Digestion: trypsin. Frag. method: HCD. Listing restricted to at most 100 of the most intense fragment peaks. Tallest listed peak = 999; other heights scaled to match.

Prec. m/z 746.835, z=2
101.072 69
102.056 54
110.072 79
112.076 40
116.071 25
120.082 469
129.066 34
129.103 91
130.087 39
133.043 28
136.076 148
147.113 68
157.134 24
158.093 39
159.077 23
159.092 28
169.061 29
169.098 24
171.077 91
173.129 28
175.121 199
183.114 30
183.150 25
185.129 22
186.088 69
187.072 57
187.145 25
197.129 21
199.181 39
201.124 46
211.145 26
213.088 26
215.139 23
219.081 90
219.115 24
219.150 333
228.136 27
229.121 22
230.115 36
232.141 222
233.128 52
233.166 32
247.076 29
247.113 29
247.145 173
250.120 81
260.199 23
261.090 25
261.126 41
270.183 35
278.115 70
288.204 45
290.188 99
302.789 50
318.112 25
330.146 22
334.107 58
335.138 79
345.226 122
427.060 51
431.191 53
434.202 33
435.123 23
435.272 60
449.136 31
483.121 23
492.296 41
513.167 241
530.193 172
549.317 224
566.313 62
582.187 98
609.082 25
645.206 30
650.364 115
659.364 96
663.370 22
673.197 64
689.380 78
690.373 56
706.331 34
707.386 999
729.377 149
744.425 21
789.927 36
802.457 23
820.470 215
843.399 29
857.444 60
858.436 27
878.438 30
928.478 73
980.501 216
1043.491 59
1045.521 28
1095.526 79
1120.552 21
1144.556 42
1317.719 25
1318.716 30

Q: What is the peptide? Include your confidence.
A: FVC(+47.98)DC(+57.02)IGTGFLGR - good

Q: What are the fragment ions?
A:
- 120.082: imm(F)
- 133.043: imm(C(cam))
- 158.093: y1-NH3
- 159.077: internal GT
- 175.121: y1
- 219.150: a2
- 232.141: y2
- 247.145: b2
- 345.226: y3
- 427.060: internal C(+47.98)DC(+57.02)
- 492.296: y4
- 513.167: b4
- 549.317: y5
- 645.206: a5
- 650.364: y6
- 673.197: b5
- 689.380: y7-H2O
- 707.386: y7
- 802.457: y8-H2O
- 820.470: y8
- 980.501: y9
- 1095.526: y10

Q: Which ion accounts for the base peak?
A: The ion y7 accounts for m/z 707.386: the last 7 residues (GTGFLGR), charge 1+.

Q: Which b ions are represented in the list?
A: b2, b4 and b5.

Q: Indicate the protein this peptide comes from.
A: Neurexin-2 (Nrxn2, E9Q7X7, Mus musculus), residues 712 to 724 (other genes whose proteins hold it: 3).